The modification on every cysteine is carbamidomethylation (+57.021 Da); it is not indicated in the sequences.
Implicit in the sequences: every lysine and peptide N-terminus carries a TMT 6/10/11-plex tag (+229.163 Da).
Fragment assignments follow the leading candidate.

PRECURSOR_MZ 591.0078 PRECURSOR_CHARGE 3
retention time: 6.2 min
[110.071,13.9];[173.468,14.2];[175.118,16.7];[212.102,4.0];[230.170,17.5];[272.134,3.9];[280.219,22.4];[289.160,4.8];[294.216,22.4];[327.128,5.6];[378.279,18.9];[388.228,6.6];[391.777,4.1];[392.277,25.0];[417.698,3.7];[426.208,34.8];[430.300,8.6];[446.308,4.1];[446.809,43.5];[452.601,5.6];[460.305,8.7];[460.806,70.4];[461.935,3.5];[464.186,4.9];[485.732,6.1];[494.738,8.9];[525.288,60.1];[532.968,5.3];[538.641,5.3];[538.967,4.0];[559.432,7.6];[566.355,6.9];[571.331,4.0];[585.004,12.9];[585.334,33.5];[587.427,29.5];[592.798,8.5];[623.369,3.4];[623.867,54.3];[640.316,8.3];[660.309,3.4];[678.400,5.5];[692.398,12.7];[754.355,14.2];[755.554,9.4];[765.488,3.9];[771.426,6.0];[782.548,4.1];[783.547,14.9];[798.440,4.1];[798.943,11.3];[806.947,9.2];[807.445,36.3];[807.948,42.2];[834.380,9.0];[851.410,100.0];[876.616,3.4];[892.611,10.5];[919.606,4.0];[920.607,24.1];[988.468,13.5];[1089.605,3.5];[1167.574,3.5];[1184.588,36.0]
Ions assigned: 110.071 imm H, 175.118 y(1), 212.102 internal PN, 230.170 cleaved tag, 272.134 y(2)-NH3, 289.160 y(2), 294.216 b(1)^2, 327.128 internal PND, 388.228 y(3), 392.277 b(3)^2, 417.698 y(7)-NH3^2, 426.208 y(7)^2, 460.806 b(4)^2, 464.186 internal HPND, 485.732 y(8)-H2O^2, 494.738 y(8)^2, 525.288 y(4), 559.432 a(1), 566.355 b(6)^2, 585.004 precursor-H2O^3, 585.334 precursor-NH3^3, 587.427 b(1), 592.798 y(10)^2, 623.867 b(7)^2, 640.316 y(5), 660.309 internal PVHPND, 692.398 b(8)^2, 754.355 y(6), 755.554 a(3), 783.547 b(3), 834.380 y(7)-NH3, 851.410 y(7), 892.611 a(4), 920.607 b(4), 988.468 y(8), 1184.588 y(10)
Peptide call: KPVHPNDHVNR
Confidence in the match: 0.99
Other possibilities: none close
Modified residues: only the fixed ones
Molecular formula: C72[13C]8H129N23[15N]2O20
Monoisotopic mass: 1770.0055 Da
Explained intensity: 71%
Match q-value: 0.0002
Protein: fumarate hydratase (CTHT_0012530, G0S168)
Protein positions: 201-211
Protein's organism: Chaetomium thermophilum
Neutral mass: 1770.002 Da
Order not fixed by the main ion series: P2-V3

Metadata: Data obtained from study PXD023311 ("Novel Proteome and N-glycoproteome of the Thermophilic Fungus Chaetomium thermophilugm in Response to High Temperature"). The sample originates from Thermochaetoides thermophila. Sample conditions: strain: CGMCC 3.17990; material: mycelium; medium: CCM medium; time: 3 days growth; temperature: 30, 50 and 55 °C mixed in one TMT set; fraction: 14. Digestion was done with trypsin. Instrument: Q Exactive Plus; fragmentation: HCD.